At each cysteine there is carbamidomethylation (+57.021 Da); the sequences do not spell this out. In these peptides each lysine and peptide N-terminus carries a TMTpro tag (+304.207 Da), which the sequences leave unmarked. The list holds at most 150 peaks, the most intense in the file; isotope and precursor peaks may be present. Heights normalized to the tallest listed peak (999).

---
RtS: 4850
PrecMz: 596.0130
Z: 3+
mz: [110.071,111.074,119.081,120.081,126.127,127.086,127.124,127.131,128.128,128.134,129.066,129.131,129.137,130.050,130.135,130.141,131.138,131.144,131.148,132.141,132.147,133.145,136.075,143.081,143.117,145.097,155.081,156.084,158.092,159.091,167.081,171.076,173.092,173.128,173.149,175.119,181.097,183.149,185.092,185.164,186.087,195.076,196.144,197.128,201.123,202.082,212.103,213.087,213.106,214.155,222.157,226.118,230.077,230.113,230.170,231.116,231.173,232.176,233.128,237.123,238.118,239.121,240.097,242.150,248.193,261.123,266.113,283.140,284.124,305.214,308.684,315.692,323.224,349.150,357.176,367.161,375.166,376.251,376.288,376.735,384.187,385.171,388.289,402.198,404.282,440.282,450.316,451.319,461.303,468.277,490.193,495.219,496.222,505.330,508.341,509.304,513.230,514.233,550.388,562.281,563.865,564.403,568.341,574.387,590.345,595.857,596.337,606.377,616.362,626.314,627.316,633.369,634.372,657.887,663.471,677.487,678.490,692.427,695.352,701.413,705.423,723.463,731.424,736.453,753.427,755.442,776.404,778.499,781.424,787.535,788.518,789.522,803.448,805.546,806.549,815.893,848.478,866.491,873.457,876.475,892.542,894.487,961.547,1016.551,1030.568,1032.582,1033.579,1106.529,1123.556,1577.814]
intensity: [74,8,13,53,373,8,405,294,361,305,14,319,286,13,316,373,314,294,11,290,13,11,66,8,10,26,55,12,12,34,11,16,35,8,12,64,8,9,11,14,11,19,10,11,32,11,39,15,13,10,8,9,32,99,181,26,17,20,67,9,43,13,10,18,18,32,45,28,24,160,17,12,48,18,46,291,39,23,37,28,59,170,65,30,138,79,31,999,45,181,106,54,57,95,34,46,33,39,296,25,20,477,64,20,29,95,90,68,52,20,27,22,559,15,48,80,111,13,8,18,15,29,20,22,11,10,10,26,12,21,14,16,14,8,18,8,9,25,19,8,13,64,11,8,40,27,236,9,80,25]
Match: VTEPYNDLVK
Reliability: secure, 99%
Could also be: none
Modifications: only the fixed ones
Error: +0.1 ppm
Share of listed intensity explained: 60%
Cleavages seen: 9 of 9
Protein match: Metal transporter CNNM4 (Cnnm4, Q69ZF7)
Protein positions: 344-353
Organism: Mus musculus
Observed mass: 1785.017 Da
Order not shown by the fragments: none
Assigned peaks:
mz,ion
126.127,reporter ion
127.124,reporter ion
127.131,reporter ion
128.128,reporter ion
128.134,reporter ion
129.131,reporter ion
129.137,reporter ion
130.135,reporter ion
130.141,reporter ion
131.138,reporter ion
131.144,reporter ion
131.148,reporter ion
132.141,reporter ion
132.147,reporter ion
133.145,reporter ion
136.075,imm(Y)
305.214,cleaved tag
375.166,internal PYN
376.288,a1
404.282,b1
451.319,y1
490.193,internal PYND
505.330,b2
550.388,y2
606.377,a3
616.362,b3-H2O
634.372,b3
663.471,y3
731.424,b4
778.499,y4
866.491,a5
876.475,b5-H2O
892.542,y5
894.487,b5
1106.529,b7-NH3
1123.556,b7

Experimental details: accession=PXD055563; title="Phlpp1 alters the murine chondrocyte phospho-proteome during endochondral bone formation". This one is from Mus musculus. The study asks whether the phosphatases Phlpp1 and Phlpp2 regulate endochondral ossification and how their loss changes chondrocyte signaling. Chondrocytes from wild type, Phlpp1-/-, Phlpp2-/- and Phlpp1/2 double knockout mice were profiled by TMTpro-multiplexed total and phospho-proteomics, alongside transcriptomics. Sample conditions: material: chondrocytes; extract: total protein (unenriched); fraction: 02. Enzyme: trypsin. MS/MS acquired on Orbitrap Fusion Lumos.